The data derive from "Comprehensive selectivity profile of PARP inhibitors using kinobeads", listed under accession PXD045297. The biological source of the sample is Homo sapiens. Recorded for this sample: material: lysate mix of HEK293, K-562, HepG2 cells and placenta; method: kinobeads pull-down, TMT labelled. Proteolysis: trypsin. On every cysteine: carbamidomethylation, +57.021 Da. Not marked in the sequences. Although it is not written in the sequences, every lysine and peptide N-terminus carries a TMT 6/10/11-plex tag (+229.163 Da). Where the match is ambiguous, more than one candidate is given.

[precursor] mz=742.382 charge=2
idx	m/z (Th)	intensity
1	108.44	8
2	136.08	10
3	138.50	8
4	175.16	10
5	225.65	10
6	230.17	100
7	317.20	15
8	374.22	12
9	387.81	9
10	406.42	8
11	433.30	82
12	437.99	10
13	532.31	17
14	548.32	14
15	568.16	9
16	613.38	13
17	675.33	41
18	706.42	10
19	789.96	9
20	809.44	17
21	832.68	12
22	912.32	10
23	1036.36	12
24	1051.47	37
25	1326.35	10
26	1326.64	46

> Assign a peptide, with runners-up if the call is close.
SGWDFNDGK (confidence 99%)

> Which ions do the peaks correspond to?
230.17 (intact tag) | 317.20 (b1) | 374.22 (b2) | 433.30 (y2) | 532.31 (a3) | 548.32 (y3) | 675.33 (b4) | 809.44 (y5) | 1051.47 (b7)

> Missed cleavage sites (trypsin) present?
None present.

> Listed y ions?
y2, y3 and y5.